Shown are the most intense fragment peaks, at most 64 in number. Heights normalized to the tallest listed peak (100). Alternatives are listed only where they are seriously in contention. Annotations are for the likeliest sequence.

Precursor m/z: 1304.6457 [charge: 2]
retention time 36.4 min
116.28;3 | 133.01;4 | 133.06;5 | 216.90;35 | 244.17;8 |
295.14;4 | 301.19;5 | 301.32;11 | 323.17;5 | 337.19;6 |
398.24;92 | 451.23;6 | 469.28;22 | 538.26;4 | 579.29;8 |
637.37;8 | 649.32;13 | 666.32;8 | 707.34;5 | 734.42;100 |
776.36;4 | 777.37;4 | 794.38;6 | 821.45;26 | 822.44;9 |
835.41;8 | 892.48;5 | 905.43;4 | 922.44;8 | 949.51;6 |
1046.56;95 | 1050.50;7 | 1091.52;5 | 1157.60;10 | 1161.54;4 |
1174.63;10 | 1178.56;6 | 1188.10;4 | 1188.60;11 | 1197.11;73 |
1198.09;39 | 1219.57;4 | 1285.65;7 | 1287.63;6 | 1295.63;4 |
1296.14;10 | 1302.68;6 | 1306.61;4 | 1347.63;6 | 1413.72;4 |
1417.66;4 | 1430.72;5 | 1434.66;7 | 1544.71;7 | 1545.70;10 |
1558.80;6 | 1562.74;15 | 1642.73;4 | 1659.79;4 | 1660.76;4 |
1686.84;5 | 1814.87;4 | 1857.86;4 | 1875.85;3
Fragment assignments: 244.17 y2 +PK, 301.19 y3 +G, 398.24 y4 +P, 469.28 y5 +A, 637.37 y7 +PA, 734.42 y8 +P, 821.45 y9 +S, 892.48 y10 +A, 949.51 y11 +G, 1046.56 y12 +P, 1174.63 y13 +Q, 1302.68 y14 +Q, 1430.72 y15 +Q, 1558.80 y16 +Q, 1686.84 y17 +Q, 1197.11 y23^2+, 538.26 b6, 666.32 b7 +Q, 794.38 b8 +Q, 922.44 b9 +Q, 1050.50 b10 +Q, 1178.56 b11 +Q, 1306.61 b12 +Q, 1434.66 b13 +Q, 1562.74 b14 +Q, 1659.79 b15 +P, 1157.60 y13-NH3, 1285.65 y14-NH3, 1413.72 y15-NH3, 835.41 y17-NH3^2+, 1091.52 y21-NH3^2+, 1188.10 y23-H2O^2+, 1188.60 y23-NH3^2+, 295.14 b4-H2O, 776.36 b8-H2O, 905.43 b9-NH3, 1161.54 b11-NH3, 1417.66 b13-NH3, 1544.71 b14-H2O, 1545.70 b14-NH3, 1642.73 b15-NH3, 1857.86 b18-NH3, 1295.63 prec-H2O^2+, 1296.14 prec-NH3^2+, 323.17 PPQ internal, 337.19 PPAA internal, 579.29 PPQQQ internal, 707.34 PPQQQQ internal
Candidate: GGTPPQQQQQQQQQPGASPPAAPGPK, very strong
Chemical formula: C110H174N36O38
Calculated monoisotopic mass: 2607.2790 Da
Error: -0.8 ppm
Protein: Glutaminase kidney isoform, mitochondrial (Gls, D3Z7P3)
Position in protein: 86-111
Protein's organism: Mus musculus
Order not shown by the fragments: G1-T3, P4-Q6, P20-A21, P25-K26

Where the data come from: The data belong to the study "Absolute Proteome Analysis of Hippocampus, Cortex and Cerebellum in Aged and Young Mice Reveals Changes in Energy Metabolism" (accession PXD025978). Biological source: Mus musculus. Protein cleavage by trypsin. The spectra come from Q Exactive HF, and fragmentation was by HCD.